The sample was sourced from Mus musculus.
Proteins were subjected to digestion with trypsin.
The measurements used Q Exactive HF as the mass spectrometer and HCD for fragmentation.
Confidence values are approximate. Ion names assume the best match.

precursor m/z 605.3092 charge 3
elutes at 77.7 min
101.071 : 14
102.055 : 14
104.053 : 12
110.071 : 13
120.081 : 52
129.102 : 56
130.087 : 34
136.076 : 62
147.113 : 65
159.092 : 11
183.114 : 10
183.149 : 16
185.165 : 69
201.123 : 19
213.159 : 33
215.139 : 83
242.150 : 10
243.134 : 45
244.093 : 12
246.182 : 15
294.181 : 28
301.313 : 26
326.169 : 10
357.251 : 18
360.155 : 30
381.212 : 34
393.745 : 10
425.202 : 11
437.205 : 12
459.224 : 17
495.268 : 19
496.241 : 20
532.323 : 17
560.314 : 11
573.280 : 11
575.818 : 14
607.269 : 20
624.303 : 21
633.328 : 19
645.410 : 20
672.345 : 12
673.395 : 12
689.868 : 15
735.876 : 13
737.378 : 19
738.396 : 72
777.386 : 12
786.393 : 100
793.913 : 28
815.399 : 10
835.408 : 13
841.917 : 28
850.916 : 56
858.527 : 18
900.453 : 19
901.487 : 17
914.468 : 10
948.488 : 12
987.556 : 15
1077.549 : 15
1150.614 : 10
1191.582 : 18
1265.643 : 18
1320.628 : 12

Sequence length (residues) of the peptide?
The peptide is 14 residues long.

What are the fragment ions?
101.071 [Imm-Q], 102.055 [Imm-E], 120.081 [Imm-F], 129.102 [y(1)-H2O], 130.087 [y(1)-NH3], 136.076 [Imm-Y], 147.113 [y(1)], 159.092 [Imm-W], 215.139 [a(2)], 242.150 [int. LQ], 243.134 [b(2)], 244.093 [int. QD], 294.181 [y(2)], 326.169 [b(3)-H2O], 381.212 [y(3)], 496.241 [y(4)], 573.280 [int. ETWR], 607.269 [y(5)-NH3], 624.303 [y(5)], 735.876 [y(11) 2+], 737.378 [y(6)], 777.386 [y(12)-H2O 2+], 786.393 [y(12) 2+], 815.399 [b(6)], 841.917 [y(13)-H2O 2+], 850.916 [y(13) 2+], 900.453 [y(7)], 914.468 [b(7)], 1077.549 [b(8)]

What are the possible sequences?
IETWREVYLQDSFK
Posterior probability: 99%

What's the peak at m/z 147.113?
m/z 147.113 represents y(1), namely the last residue (K), charge 1+.

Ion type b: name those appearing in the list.
b2, b6, b7 and b8.

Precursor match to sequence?
Expected m/z 605.3088; deviation +0.6 ppm.